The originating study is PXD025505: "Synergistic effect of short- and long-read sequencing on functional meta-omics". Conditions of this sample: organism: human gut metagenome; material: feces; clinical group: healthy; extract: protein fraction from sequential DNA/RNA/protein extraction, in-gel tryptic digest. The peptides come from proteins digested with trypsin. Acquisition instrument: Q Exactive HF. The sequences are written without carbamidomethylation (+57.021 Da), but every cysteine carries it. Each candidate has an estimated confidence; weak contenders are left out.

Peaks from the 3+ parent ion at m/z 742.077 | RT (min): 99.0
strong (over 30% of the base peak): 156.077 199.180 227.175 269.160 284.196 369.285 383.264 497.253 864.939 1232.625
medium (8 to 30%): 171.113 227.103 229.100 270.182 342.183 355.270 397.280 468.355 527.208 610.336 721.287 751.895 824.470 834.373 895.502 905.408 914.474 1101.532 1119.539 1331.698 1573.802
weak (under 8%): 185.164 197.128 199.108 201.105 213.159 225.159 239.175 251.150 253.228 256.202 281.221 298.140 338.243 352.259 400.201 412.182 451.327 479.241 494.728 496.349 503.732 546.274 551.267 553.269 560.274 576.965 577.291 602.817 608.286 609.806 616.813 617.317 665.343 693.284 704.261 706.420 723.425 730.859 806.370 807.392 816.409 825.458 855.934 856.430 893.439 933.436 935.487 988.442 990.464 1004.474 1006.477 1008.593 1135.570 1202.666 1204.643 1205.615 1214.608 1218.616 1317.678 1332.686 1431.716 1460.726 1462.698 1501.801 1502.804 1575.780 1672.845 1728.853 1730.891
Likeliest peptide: LLGIVPEANDGHLATLLPMLH
ID confidence: firm
Explained intensity: 70%; Bond coverage: 16 of 20; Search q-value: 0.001; Measured neutral mass: 2223.209 Da; Residues the ladder does not order: A8-D10, G11-H12
Fragment assignments:
y1 156.077
b3 284.196
y4 497.253
a2 199.180
b2 227.175
a4 369.285
y16 2+ 864.939
y2 269.160
int(LGIV) 383.264
int(GIV) 270.182
b4 397.280
int(LG) 171.113
int(PM) 229.100
y5 610.336
int(LPM) 342.183
y8 895.502
int(PEAND) 527.208
a5 468.355
y17 2+ 914.474
int(PE) 227.103
y14 2+ 751.895
y7 824.470
y9 1008.593
y16-NH3 2+ 856.430
b15 iso1 1502.804
int(PE-CO) 199.108
int(IV) 213.159
b5 496.349
y16 1728.853
y2-H2O 251.150
int(IV-CO) 185.164
b15 1501.801
int(PM-CO) 201.105
y16-H2O 2+ 855.934
y11 1202.666
int(PEA) 298.140
y3 400.201
y15 2+ 816.409
y6 723.425
a3 256.202
y4-H2O 479.241
int(PEAN) 412.182
int(VP) 197.128